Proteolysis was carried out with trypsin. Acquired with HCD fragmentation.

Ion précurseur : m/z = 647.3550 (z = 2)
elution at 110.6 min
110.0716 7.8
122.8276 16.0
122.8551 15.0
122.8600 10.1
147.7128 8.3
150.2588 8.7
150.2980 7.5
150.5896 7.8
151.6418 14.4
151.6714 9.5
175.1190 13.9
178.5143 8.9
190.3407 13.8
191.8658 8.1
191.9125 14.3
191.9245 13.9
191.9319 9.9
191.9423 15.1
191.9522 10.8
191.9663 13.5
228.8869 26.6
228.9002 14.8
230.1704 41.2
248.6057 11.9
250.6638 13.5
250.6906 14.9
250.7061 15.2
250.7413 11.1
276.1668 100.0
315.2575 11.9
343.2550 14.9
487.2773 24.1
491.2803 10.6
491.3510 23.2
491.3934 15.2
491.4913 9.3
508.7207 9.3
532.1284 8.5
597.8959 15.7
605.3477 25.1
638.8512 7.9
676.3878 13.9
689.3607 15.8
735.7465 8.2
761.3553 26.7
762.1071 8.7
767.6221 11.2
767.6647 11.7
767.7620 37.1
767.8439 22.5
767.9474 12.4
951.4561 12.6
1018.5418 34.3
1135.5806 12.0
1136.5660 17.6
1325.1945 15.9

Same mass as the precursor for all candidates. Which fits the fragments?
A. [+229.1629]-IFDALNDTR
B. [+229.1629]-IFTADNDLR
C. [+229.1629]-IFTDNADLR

(A)

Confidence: 95%
Ion assignments: {"y1": 175.1190, "intact tag": 230.1704, "y2": 276.1668, "a1": 315.2575, "b1": 343.2550, "b3": 605.3477, "b4": 676.3878, "y6": 689.3607, "y8": 951.4561, "b7": 1018.5418}